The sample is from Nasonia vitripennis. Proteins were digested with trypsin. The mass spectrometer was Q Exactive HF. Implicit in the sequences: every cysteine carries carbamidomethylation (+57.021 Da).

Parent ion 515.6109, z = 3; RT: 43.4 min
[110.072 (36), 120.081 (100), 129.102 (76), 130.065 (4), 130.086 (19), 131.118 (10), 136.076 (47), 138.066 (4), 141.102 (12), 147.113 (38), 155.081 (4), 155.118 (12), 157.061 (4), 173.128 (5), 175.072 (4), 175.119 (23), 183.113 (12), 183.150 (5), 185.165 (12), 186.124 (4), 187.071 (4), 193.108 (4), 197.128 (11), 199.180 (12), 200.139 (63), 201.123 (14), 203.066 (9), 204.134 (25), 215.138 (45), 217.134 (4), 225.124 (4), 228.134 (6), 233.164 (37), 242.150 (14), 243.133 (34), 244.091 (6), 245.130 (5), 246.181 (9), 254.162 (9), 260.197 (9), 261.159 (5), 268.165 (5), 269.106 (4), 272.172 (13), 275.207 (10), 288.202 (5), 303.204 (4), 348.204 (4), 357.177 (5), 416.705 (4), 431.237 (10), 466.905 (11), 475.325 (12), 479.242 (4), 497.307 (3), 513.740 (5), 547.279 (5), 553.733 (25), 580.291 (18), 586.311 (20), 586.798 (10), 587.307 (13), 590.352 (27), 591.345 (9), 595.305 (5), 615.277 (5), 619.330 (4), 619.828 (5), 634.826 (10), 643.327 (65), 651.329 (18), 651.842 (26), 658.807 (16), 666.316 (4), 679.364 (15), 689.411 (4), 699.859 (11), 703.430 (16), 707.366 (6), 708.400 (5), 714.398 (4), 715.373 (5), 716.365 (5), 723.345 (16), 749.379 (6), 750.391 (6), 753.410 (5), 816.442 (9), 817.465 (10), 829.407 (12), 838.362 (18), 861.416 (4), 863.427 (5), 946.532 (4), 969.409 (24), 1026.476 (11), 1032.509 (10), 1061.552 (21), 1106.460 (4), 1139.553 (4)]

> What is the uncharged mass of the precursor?
Multiplying (m/z − 1.00728) by 3 gives a neutral mass of 1543.811 Da.

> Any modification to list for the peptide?
No, there is none to report.

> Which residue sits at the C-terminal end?
That is lysine (K).

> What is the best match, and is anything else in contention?
  IELQDNEIDSIKK (99%)

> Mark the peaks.
147.11 [y1]; 275.21 [y2]; 475.33 [y4]; 590.35 [y5]; 703.43 [y6]; 946.53 [y8]; 1061.55 [y9]; 595.31 [y10++]; 651.84 [y11++]; 716.37 [y12++]; 243.13 [b2]; 699.86 [b12++]; 129.10 [y1-H2O]; 130.09 [y1-NH3]; 586.31 [y10-H2O++]; 586.80 [y10-NH3++]; 643.33 [y11-NH3++]; 707.37 [y12-H2O++]; 225.12 [b2-H2O]; 215.14 [a2]; 357.18 [int. LQD]

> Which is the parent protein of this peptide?
Chaoptin (A0A7M7GB86), residues 555 to 567; the same sequence is also encoded elsewhere (other genes: 3).

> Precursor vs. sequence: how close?
We calculate m/z 515.6104, so the error is +1.0 ppm.